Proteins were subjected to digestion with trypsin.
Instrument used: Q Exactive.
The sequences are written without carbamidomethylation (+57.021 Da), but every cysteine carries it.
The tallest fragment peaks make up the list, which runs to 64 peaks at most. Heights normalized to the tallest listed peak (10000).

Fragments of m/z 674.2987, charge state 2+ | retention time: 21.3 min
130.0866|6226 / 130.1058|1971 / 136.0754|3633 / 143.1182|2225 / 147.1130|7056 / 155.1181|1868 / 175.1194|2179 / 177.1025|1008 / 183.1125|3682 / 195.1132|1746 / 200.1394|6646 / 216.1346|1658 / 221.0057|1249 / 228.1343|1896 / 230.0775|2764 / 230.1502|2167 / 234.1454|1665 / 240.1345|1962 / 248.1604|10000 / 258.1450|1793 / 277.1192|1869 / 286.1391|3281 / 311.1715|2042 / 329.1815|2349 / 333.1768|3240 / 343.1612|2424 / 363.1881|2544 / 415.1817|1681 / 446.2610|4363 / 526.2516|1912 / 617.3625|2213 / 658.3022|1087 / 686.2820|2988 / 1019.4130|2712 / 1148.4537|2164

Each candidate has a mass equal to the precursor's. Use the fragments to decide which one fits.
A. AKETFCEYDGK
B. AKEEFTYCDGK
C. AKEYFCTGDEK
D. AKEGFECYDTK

Option D. Tally of matched b and y ions: 5 for A, 5 for B, 5 for C and 9 for D.

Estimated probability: 99%
Peak annotations: y1 at 147.11 | y2 at 248.16 | y3 at 363.19 | y4 at 526.25 | y5 at 686.28 | y8 at 1019.41 | y9 at 1148.45 | b2 at 200.14 | b3 at 329.18 | y1-NH3 at 130.09 | y2-H2O at 230.15 | b2-NH3 at 183.11 | b3-H2O at 311.17 | internal-KE-H2O at 240.13 | internal-KE at 258.15 | internal-FE at 277.12 | Y immonium at 136.08